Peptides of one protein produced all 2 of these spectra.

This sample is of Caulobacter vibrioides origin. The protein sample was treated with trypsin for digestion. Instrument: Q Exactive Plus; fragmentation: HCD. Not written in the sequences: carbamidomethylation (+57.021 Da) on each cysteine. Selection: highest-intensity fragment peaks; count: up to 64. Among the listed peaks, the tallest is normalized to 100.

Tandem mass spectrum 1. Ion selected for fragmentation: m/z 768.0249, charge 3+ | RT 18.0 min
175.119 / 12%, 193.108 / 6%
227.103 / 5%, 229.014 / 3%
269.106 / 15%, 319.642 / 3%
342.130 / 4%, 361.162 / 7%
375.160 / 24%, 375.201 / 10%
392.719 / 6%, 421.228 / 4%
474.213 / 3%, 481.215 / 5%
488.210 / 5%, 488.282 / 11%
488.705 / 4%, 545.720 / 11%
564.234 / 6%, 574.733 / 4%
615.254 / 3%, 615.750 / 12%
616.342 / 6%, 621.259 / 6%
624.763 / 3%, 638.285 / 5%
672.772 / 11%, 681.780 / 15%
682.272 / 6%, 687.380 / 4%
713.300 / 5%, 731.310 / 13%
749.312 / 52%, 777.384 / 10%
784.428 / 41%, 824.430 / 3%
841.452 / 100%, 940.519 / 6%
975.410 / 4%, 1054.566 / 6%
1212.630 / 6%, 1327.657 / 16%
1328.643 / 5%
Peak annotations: {"175.12": "y1", "375.20": "y3", "488.28": "y4", "616.34": "y5", "687.38": "y6", "784.43": "y7", "392.72": "y7++", "841.45": "y8", "421.23": "y8++", "940.52": "y9", "1054.57": "y10", "1212.63": "y12", "1327.66": "y13", "777.38": "y15++", "269.11": "b2", "564.23": "b5", "621.26": "b6", "749.31": "b7", "375.16": "b7++", "975.41": "b9", "488.21": "b9++", "545.72": "b10++", "624.76": "b12++", "681.78": "b13++", "731.31": "b14++", "824.43": "y8-NH3", "615.75": "b12-H2O++", "672.77": "b13-H2O++", "227.10": "internal-PE", "342.13": "internal-PEN(+0.98)"}
Best hit: HMTGHGQPEN(+0.98)GTNVGPAQIAER, high

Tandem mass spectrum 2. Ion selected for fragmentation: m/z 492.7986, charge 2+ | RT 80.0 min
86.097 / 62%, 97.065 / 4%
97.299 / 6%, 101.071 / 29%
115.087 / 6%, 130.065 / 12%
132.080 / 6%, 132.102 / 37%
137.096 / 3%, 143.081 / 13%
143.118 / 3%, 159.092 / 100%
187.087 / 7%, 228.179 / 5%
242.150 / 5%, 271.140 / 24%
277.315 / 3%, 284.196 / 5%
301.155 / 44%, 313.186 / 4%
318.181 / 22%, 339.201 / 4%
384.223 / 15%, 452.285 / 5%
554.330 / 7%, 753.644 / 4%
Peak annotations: {"132.10": "y1", "318.18": "y2", "143.08": "b2", "271.14": "b3", "384.22": "b4", "554.33": "b6", "115.09": "a2", "242.15": "internal-QL", "284.20": "internal-LIG", "313.19": "internal-AQL", "86.10": "Imm-L/I", "101.07": "Imm-Q", "159.09": "Imm-W"}
Best hit: AAQLIGIWL, high

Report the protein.
beta-glucosidase (CCNA_03149, A0A0H3CBJ4).

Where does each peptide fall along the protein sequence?
AAQLIGIWL (66-74), HMTGHGQPENGTNVGPAQIAER (264-285).

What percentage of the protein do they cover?
The coverage comes to 31 of 806 residues, or 4%.